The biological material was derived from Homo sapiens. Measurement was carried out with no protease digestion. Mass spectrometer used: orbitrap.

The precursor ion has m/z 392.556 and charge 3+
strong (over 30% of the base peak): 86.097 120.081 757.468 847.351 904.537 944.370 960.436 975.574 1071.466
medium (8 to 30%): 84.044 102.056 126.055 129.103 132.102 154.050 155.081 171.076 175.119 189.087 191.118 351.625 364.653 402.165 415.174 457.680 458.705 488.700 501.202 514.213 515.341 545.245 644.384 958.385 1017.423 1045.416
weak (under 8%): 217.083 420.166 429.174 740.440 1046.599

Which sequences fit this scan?
EAAFLERLAR
Confidence: 99%

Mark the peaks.
84.044 imm(E-H2O), 86.097 imm(L/I), 102.056 a1, 120.081 imm(F), 175.119 y1, 515.341 y4, 644.384 y5, 740.440 y6-NH3, 757.468 y6, 904.537 y7, 975.574 y8

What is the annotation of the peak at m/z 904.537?
At m/z 904.537 the ion is y7, which denotes the last 7 residues (FLERLAR), charge 1+.